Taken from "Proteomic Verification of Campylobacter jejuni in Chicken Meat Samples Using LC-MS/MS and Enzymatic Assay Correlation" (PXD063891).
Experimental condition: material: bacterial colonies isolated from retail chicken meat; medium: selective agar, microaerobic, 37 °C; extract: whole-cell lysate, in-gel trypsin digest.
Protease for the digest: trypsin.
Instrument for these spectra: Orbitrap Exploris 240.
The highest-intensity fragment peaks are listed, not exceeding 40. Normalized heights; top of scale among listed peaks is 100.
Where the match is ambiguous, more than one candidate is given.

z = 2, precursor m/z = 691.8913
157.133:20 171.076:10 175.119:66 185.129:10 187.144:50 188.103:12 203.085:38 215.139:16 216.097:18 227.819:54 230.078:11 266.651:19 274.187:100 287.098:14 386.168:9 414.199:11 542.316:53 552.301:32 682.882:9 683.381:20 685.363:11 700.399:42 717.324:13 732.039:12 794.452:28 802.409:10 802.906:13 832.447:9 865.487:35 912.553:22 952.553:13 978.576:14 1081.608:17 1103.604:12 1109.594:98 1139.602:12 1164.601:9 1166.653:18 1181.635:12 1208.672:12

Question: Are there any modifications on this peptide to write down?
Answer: No, nothing to report.

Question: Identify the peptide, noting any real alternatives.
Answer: ALDNIRPSLEVR - very strong, 99%

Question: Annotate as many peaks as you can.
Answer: 274.187 -> y2 | 1109.594 -> b10 | 175.119 -> y1 | 542.316 -> y9++ | 700.399 -> y6 | 157.133 -> a2 | 683.381 -> b6 | 1081.608 -> a10 | 952.553 -> y8-NH3 | 1181.635 -> y10-NH3 | 1208.672 -> b11 | 414.199 -> b4 | 230.078 -> int DN | 185.129 -> b2 | 682.882 -> precursor-H2O++

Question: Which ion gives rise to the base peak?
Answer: m/z 274.187 corresponds to y2, i.e. the last 2 residues (VR), charge 1+.